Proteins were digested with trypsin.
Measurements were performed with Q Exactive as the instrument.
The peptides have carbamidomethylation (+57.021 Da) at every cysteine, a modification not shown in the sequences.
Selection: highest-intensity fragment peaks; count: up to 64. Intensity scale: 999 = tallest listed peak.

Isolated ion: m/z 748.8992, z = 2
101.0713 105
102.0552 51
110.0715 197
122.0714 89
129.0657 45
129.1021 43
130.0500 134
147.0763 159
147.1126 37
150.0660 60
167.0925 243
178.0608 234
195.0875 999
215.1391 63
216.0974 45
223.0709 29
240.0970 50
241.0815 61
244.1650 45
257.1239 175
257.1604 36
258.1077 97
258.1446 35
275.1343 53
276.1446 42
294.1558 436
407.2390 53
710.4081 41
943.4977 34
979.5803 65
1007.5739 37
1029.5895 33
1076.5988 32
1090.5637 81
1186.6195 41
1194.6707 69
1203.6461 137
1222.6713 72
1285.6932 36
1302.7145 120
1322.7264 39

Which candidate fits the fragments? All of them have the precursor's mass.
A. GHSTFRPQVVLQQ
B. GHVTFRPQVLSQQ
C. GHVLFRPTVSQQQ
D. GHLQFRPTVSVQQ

C = GHVLFRPTVSQQQ.

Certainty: 99%
Ion assignments: 101.0713: immonium Q; 110.0715: immonium H; 129.0657: y1-H2O; 130.0500: y1-NH3; 147.0763: y1; 167.0925: a2; 195.0875: b2; 216.0974: internal-SQ; 257.1239: y2-H2O; 258.1077: y2-NH3; 275.1343: y2; 276.1446: b3-H2O; 294.1558: b3; 407.2390: b4; 710.4081: b6; 943.4977: y8; 979.5803: a9; 1007.5739: b9; 1076.5988: b10-H2O; 1090.5637: y9; 1186.6195: y10-NH3; 1194.6707: a11; 1203.6461: y10; 1222.6713: b11; 1285.6932: y11-NH3; 1302.7145: y11